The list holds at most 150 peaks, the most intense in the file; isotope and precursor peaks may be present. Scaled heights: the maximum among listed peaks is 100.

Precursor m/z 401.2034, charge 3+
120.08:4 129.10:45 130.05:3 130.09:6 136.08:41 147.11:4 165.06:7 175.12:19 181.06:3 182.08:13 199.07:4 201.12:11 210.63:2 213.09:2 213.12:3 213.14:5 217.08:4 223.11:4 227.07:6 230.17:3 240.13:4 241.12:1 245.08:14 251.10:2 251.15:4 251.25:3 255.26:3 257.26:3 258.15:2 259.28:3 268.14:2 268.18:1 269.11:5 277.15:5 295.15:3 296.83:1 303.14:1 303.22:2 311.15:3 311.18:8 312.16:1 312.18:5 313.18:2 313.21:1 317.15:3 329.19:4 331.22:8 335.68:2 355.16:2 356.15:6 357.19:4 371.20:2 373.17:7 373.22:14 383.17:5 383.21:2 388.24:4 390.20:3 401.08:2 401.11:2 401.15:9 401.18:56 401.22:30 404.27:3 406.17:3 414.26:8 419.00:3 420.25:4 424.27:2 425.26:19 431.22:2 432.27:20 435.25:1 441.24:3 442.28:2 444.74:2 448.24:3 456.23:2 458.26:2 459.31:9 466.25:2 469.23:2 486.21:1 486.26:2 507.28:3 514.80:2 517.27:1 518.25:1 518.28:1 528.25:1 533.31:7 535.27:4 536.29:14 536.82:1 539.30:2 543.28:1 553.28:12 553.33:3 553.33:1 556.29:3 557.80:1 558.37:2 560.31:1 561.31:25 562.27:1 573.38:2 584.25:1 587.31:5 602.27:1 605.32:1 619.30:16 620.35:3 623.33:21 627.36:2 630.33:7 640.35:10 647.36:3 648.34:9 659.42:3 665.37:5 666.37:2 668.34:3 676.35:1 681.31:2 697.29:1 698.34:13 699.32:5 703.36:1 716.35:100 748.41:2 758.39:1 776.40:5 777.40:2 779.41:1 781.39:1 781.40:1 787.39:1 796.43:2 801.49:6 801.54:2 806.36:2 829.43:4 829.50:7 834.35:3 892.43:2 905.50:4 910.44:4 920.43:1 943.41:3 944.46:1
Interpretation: KEDIPGRHSY - firm
Formula: C52H80N16O17
Mass error: -0.3 ppm
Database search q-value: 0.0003
Protein's organism: Homo sapiens
Precursor neutral mass: 1200.588 Da
Residues the ladder does not order: K1-E2, G6-R7
Peak assignments: 716.35 (y6), 136.08 (imm Y), 619.30 (y5), 182.08 (y1), 698.34 (y6-H2O), 311.18 (int(PGR)), 373.17 (b3), 356.15 (b3-NH3), 699.32 (y6-NH3), 269.11 (y2), 240.13 (b2-H2O), 535.27 (int(PGRHS)), 829.43 (y7), 390.20 (b7-NH3^2+), 448.24 (int(PGRH)), 406.17 (y3), 469.23 (b4-NH3), 458.26 (a4), 355.16 (b3-H2O), 486.26 (b4), 258.15 (b2), 251.10 (y2-H2O), 796.43 (b7), 424.27 (int(IPGR)), 241.12 (b2-NH3), 312.16 (b6-NH3^2+), 602.27 (y5-NH3), 779.41 (b7-NH3), 944.46 (y8), 528.25 (y9-H2O^2+)

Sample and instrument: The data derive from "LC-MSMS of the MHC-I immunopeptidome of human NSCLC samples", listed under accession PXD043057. This sample is of Homo sapiens origin. Experimental condition: material: lung tumor tissue; clinical group: non-small cell lung carcinoma; extract: MHC class I immunoprecipitation (W6/32), eluted peptides. A protease was not used on the sample before the peptides were measured. Instrument of acquisition: orbitrap.